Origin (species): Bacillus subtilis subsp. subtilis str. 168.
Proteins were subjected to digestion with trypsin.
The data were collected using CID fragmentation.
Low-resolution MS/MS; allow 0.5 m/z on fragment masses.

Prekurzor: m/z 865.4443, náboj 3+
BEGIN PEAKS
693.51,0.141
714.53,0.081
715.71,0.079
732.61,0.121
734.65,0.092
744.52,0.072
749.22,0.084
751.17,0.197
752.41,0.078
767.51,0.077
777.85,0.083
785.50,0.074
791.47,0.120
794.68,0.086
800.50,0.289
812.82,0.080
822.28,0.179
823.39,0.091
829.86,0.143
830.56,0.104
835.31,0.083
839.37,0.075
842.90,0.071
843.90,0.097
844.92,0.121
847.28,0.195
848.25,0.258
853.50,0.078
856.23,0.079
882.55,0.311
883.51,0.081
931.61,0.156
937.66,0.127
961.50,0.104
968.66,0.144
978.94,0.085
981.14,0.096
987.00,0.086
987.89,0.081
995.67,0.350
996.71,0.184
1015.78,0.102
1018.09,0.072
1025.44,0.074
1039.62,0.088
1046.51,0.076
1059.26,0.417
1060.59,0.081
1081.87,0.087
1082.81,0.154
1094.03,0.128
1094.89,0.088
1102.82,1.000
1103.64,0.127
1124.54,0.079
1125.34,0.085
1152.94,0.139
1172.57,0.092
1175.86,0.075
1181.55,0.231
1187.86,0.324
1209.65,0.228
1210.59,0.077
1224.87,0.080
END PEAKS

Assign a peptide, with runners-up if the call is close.
1) GYGLSGSVFHGPLLDVLDEYQISK, 99%

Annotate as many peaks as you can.
b14^2+ or a8 693.51; b15^2+ 751.17; y6 767.51; b16^2+ 800.50; y7 882.55; y7 13C 883.51; y16^2+ 937.66; y8 995.67; y8 13C 996.71; y19^2+ 1059.26; b20^2+ 1060.59; y20^2+ 1102.82; y22^2+ 1187.86; y10 1209.65; y10 13C 1210.59; b23^2+ 1224.87

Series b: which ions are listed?
b15, b16, b20 and b23.

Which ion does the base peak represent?
The identity of the m/z 1102.82 peak is y20^2+: the last 20 residues (SGSVFHGPLLDVLDEYQISK), charge 2+.

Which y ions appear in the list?
y6, y7, y8, y10, y16, y19, y20 and y22.